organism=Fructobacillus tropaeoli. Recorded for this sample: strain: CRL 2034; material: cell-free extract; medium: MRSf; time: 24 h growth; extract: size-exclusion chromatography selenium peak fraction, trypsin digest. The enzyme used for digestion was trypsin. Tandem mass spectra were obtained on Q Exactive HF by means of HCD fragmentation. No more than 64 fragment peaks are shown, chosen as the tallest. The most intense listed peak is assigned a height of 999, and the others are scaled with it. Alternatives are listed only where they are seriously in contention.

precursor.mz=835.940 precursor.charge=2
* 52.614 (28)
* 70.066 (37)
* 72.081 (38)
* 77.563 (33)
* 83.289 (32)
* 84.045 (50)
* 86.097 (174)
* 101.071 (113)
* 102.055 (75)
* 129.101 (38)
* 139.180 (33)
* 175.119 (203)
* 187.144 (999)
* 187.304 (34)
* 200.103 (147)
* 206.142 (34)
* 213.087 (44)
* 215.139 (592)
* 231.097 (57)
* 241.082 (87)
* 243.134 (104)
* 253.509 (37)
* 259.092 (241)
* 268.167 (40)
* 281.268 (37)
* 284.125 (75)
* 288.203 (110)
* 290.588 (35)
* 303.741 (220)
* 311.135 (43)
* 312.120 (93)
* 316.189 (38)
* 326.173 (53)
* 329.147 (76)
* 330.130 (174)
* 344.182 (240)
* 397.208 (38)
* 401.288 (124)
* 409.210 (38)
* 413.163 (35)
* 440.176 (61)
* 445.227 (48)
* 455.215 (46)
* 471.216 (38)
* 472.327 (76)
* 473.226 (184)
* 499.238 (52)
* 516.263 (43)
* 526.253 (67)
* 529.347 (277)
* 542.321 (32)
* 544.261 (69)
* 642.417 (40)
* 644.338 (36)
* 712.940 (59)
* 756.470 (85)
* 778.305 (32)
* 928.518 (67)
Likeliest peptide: TLEEAQAGDNIGALLR - 99%
Theoretical neutral mass: 1669.8635 Da
Intensity explained: 79%
Bonds covered: 11 of 15
Source protein: Elongation factor Tu (tuf, A0A3F3H228)
Location: 266-281
Organism: Fructobacillus tropaeoli
Observed mass: 1669.865 Da
Stretches of unproven order: T1-L2, Q6-A7, G8-D9, N10-I11
Interpreted peaks:
- immonium E-H2O, 84.045
- immonium L/I, 86.097
- immonium Q, 101.071
- immonium E, 102.055
- y(1), 175.119
- a(2), 187.144
- int AQ, 200.103
- b(2), 215.139
- int EE-CO, 231.097
- int EE-H2O, 241.082
- int LE, 243.134
- int EE, 259.092
- y(2), 288.203
- int EAQ-H2O, 311.135
- int EEA-H2O, 312.120
- a(3), 316.189
- b(3)-H2O, 326.173
- int EAQ, 329.147
- int EEA, 330.130
- b(3), 344.182
- y(3), 401.288
- a(4), 445.227
- b(4)-H2O, 455.215
- y(4), 472.327
- b(4), 473.226
- a(5), 516.263
- b(5)-H2O, 526.253
- y(5), 529.347
- b(5), 544.261
- y(7), 756.470
- y(9), 928.518